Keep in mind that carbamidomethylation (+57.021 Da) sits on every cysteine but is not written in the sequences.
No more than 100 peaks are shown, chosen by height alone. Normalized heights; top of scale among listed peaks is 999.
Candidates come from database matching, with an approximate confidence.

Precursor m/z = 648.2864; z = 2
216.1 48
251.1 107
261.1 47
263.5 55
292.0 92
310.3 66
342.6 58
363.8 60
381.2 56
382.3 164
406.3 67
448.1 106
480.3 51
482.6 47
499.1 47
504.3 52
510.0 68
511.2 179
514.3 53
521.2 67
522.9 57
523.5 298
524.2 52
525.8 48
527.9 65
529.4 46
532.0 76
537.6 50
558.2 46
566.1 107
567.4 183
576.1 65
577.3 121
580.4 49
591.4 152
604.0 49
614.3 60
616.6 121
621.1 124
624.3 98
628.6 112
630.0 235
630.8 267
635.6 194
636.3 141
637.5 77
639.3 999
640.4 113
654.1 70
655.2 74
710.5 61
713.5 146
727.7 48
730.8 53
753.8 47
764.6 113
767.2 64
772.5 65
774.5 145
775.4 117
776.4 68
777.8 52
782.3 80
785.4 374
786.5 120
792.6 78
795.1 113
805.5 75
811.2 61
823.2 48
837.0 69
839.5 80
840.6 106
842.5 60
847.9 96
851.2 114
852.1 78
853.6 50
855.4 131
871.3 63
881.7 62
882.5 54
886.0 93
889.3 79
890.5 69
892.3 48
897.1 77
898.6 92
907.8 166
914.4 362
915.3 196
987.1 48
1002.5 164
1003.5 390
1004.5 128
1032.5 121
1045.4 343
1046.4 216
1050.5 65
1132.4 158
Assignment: YSMEMSSVAYK
Match probability: 99%
PTMs: none; Calculated monoisotopic mass: 1294.5574 Da; Share of listed intensity explained: 34%; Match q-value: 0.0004; Measured neutral mass: 1294.558 Da; Stretches of unproven order: M5-S6, Y10-K11
Ions assigned: precursor-H2O²⁺ (639.3) | y7 (785.4) | y8 (914.4) | y9 (1045.4) | y9²⁺ (523.5) | y9 13C (1046.4) | y5 (567.4) | b4 (511.2) | y10 (1132.4) | y6-H2O (636.3) | y7 13C (786.5) | b2 (251.1) | b5-H2O (624.3) | y6-H2O 13C (637.5) | y2 (310.3) | a5 (614.3) | y3 (381.2) | y4 (480.3)

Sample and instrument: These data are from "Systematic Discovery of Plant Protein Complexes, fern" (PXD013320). The sample was sourced from Ceratopteris richardii. Proteins were proteolysed with trypsin. These spectra were measured on Orbitrap Fusion. Fragments were measured at unit resolution, so match them within 0.5 m/z.